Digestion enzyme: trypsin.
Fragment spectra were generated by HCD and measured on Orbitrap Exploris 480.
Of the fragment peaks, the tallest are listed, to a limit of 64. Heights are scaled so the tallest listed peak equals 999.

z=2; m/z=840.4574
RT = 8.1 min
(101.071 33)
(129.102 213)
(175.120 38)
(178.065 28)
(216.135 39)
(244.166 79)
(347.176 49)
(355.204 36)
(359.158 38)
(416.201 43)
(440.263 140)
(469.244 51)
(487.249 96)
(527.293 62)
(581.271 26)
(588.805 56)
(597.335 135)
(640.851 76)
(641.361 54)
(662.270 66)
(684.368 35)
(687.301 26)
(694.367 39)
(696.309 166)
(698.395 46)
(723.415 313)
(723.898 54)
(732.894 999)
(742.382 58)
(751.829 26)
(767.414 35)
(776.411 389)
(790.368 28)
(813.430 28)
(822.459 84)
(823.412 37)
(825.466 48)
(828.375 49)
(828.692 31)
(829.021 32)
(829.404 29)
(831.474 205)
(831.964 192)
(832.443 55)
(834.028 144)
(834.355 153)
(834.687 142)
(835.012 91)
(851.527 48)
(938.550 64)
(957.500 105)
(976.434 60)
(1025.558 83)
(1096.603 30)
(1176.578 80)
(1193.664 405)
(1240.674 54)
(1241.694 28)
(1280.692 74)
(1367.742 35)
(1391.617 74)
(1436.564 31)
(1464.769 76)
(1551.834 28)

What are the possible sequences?
1) KSPSSPASSKPVSPPAR, probability 0.99

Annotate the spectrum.
175.120 y1 +R, 440.263 y4 +PPA, 527.293 y5 +S, 723.415 y7 +PV, 938.550 y9 +SK, 1025.558 y10 +S, 1096.603 y11 +A, 1193.664 y12 +P, 597.335 y12 2+, 1280.692 y13 +S, 640.851 y13 2+, 1367.742 y14 +S, 684.368 y14 2+, 1464.769 y15 +P, 732.894 y15 2+, 1551.834 y16 +S, 776.411 y16 2+, 216.135 b2 +KS, 487.249 b5 +PSS, 742.382 b8 +PAS, 829.404 b9 +S, 957.500 b10 +K, 1240.674 b13 +PVS, 723.898 y15-H2O 2+, 767.414 y16-H2O 2+, 469.244 b5-H2O, 359.158 SPSS internal